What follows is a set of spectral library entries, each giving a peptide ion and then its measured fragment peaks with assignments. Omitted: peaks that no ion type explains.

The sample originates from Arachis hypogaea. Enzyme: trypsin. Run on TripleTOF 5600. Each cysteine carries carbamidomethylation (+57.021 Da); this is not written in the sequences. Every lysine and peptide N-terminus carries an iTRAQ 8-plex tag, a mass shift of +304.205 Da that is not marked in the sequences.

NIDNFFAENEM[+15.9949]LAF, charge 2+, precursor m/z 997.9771
<peak mz="1645.7480" i="18"/> b11
<peak mz="1498.7096" i="100"/> b10
<peak mz="1480.7029" i="26"/> b10-H2O
<peak mz="1255.6508" i="50"/> b8
<peak mz="1126.5889" i="50"/> b7
<peak mz="1055.5492" i="59"/> b6
<peak mz="908.4828" i="83"/> b5
<peak mz="761.4130" i="21"/> b4
<peak mz="647.3544" i="26"/> b3
<peak mz="532.3342" i="19"/> b2
<peak mz="419.2549" i="33"/> b1
Reliability: very strong